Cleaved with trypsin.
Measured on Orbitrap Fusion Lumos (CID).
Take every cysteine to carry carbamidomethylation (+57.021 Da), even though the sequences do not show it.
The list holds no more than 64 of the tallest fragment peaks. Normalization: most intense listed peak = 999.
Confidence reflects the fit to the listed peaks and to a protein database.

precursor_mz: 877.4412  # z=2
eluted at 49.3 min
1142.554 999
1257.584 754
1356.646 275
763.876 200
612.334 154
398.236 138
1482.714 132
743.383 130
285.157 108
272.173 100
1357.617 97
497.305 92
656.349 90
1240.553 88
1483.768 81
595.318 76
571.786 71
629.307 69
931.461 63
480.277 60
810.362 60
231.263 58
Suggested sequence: NLGLVDPNSTSGNNVPR - very high
PTMs: none
Elemental formula: C72H120N24O27
Error: -4.3 ppm
Intensity explained: 91%
Cleavages seen: 9 of 16
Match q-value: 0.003
Observed mass: 1752.868 Da
Assignments: 272.173 = y2, 285.157 = b3, 398.236 = b4, 480.277 = b5-NH3, 497.305 = b5, 571.786 = y11++, 595.318 = b6-NH3, 612.334 = b6, 656.349 = y6, 743.383 = y7, 763.876 = y15++, 931.461 = y9, 1142.554 = y11, 1240.553 = y12-NH3, 1257.584 = y12, 1356.646 = y13, 1482.714 = b15